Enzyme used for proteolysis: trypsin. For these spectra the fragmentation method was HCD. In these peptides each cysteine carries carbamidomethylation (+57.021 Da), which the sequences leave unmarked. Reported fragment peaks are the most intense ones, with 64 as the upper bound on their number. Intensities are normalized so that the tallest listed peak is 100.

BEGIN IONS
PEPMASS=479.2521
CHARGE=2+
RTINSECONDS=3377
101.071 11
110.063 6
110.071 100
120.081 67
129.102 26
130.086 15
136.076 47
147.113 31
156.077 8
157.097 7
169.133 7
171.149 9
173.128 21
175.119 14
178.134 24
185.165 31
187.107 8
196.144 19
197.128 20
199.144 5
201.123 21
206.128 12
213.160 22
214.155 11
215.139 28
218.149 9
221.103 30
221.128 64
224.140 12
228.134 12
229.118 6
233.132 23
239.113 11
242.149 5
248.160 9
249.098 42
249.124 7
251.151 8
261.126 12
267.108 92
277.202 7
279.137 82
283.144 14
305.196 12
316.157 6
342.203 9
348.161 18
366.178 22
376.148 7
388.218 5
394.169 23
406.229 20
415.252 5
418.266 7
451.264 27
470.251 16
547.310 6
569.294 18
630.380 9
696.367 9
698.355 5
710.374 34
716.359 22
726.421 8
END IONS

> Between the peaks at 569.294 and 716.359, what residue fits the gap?
It works out to 147.065, which fits phenylalanine (F) (residue mass 147.068).

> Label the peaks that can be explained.
147.113 [y1], 248.160 [y2], 406.229 [y4], 569.294 [y5], 716.359 [y6], 242.149 [b2], 129.102 [y1-H2O], 130.086 [y1-NH3], 388.218 [y4-H2O], 698.355 [y6-H2O], 224.140 [b2-H2O], 101.071 [a1], 214.155 [a2], 470.251 [p-H2O++], 120.081 [immonium F], 136.076 [immonium Y]

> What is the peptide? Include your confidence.
QLFYGTTK (0.90)

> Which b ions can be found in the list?
b2.

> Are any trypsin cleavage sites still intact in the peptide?
None present.

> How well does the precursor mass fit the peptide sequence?
The theoretical value, m/z 479.2556, yields a relative error of -7.4 ppm.

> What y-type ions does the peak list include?
y1, y2, y4, y5 and y6.